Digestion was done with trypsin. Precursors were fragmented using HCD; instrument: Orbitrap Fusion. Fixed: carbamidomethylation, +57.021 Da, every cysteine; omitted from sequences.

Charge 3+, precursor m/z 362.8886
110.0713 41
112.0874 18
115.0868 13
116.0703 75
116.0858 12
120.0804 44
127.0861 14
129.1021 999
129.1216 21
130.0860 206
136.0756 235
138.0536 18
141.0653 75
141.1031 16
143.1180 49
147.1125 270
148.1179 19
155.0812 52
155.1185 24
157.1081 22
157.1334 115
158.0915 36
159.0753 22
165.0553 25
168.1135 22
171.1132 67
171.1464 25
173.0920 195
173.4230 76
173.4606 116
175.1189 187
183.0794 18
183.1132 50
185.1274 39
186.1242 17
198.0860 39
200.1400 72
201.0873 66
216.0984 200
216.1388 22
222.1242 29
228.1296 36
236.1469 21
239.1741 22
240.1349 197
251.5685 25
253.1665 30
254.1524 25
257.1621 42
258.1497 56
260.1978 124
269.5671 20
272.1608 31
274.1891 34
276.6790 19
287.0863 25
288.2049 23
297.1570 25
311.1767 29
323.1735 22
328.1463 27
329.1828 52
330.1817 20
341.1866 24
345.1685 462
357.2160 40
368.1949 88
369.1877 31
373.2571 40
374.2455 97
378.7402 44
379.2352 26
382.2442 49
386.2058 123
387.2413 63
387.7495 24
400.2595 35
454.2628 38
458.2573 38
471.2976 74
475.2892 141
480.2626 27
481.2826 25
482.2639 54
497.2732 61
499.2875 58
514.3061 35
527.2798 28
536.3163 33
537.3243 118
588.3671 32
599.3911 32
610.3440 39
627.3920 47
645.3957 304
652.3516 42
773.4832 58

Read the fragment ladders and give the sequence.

The precursor ion (m/z 362.8886, charge 3+) has a neutral mass of 1085.644 Da.

y-ion series, C-terminus onward, starting at 19.018 (water plus a proton):
y1 147.1125: +128.0947 = K
y2 260.1978: +113.0853 = L/I
y3 374.2455: +114.0477 = N
y4 475.2892: +101.0437 = T
y5 588.3671: +113.0779 = L/I
y6 645.3957: +57.0286 = G
y7 773.4832: +128.0875 = K
Final y -> MH+: 313.17 = a stretch that the mass alone does not identify

We read the b series from the N-terminus, starting from a proton (1.007):
b2 185.1274: +184.1201 = a gap that could be A + L/I
b 499.2875: +314.1601 = a gap that could be K + W

Between the cleavages of b 185.1274 and y 773.4832, by the precursor mass: 129.05 = E

Combined: (184.1201 Da)EKGLTNLK. These steps give only the mass of each gap. Read L as L or I.

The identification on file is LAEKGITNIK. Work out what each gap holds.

Gap 184.1201 -> LA (184.121)
The whole peptide comes to 1085.644 Da, against 1085.644 measured.

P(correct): 0.99
Peak identities: 147.1125 y1; 260.1978 y2; 374.2455 y3; 475.2892 y4; 588.3671 y5; 645.3957 y6; 773.4832 y7; 387.2413 y7^2+; 185.1274 b2; 499.2875 b5; 357.2160 b7^2+; 129.1021 y1-18; 130.0860 y1-17; 458.2573 y4-17; 627.3920 y6-18; 378.7402 y7-17^2+; 481.2826 b5-18; 482.2639 b5-17; 157.1334 a2; 254.1524 internal-GIT-18; 272.1608 internal-GIT; 329.1828 internal-AEK; 386.2058 internal-AEKG; 148.1179 y1 iso1